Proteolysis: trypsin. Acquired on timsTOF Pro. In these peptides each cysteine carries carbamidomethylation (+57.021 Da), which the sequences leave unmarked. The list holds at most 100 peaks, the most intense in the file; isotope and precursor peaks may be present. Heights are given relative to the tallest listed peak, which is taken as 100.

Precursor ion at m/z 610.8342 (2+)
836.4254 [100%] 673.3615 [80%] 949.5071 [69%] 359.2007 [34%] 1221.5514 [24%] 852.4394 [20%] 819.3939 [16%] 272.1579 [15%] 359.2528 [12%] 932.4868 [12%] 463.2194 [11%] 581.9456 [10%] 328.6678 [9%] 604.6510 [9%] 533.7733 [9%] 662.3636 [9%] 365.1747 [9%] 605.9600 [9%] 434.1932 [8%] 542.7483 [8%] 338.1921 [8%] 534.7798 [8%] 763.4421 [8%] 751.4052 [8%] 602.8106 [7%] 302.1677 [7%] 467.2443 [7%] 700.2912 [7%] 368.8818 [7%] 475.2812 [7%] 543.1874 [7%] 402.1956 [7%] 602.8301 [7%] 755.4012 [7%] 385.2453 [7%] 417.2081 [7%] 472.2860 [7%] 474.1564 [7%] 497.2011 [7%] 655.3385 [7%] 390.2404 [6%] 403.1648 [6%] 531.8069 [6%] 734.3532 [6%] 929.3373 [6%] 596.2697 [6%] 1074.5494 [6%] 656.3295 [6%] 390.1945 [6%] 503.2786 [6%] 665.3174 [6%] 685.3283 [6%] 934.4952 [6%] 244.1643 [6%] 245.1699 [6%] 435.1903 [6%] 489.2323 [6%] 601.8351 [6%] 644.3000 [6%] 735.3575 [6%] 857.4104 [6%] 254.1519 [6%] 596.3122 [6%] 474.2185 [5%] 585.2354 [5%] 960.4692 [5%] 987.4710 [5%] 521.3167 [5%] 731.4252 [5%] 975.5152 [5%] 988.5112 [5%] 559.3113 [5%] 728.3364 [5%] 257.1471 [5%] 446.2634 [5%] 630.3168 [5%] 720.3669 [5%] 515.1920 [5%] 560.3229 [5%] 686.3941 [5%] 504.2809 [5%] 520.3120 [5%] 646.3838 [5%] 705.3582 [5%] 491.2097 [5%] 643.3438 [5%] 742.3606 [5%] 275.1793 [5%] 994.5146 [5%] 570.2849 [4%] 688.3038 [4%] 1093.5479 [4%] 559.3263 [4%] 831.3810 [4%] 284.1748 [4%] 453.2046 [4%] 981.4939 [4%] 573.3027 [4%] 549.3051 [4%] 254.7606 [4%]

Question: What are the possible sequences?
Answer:
- ASLLYNSLSPR	0.99

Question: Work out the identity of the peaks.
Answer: a3 at 244.1643; b3-H2O at 254.1519; b3 at 272.1579; y6-NH3++ at 328.6678; y3 at 359.2007; b4 at 385.2453; int(LLY) at 390.2404; int(NSLS) at 402.1956; y4 at 472.2860; int(LLYN) at 504.2809; y9++ at 531.8069; y5 at 559.3263; precursor-H2O++ at 601.8351; y6-NH3 at 656.3295; b6 at 662.3636; y6 at 673.3615; y7-NH3 at 819.3939; y7 at 836.4254; b9-NH3 at 932.4868; b9 at 949.5071

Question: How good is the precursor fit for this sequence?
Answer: Against the calculated m/z of 610.8353, the error is -1.8 ppm.

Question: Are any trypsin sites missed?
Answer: None present.

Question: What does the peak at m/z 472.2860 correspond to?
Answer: m/z 472.2860 is due to y4, that is, the last 4 residues (LSPR), charge 1+.